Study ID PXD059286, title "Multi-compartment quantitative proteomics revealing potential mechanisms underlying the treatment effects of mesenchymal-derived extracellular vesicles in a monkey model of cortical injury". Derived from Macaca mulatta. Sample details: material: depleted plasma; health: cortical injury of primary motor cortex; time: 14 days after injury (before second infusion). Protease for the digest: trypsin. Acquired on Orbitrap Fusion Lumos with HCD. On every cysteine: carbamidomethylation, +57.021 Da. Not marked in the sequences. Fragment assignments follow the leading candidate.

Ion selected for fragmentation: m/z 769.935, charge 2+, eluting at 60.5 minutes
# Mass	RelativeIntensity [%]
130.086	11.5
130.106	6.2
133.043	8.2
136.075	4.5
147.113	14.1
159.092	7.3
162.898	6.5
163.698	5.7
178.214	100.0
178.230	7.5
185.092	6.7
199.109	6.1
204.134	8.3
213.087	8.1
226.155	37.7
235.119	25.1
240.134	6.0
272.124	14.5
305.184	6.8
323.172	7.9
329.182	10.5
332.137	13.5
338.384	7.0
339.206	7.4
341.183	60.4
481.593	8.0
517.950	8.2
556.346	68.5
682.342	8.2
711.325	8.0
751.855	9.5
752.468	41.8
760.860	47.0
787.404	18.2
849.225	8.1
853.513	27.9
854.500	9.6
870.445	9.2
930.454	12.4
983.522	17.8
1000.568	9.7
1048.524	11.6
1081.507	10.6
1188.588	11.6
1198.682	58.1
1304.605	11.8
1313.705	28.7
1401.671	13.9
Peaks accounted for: 130.086 (y(1)-NH3); 147.113 (y(1)); 185.092 (DP-CO internal); 199.109 (PT internal); 213.087 (DP internal); 226.155 (b(2)); 323.172 (b(3)-H2O); 329.182 (y(3)-NH3); 339.206 (PIQ internal); 341.183 (b(3)); 556.346 (y(5)); 752.468 (y(7)); 787.404 (b(7)); 853.513 (y(8)); 983.522 (b(9)); 1198.682 (y(11)); 1313.705 (y(12))
Possible identities:
- PKDPTFTPVPIQAK (confidence 99%)
Chemical formula: C72H115N17O20; Calculated monoisotopic mass: 1537.8504 Da; Explained intensity: 50%; Cleavages seen: 6 of 13; Protein: Angiotensinogen (AGT, G7MFR4); Protein positions: 62-75; Organism: Macaca mulatta; Precursor neutral mass: 1537.855 Da; Order not shown by the fragments: P1-K2, P4-F6, P8-V9, P10-A13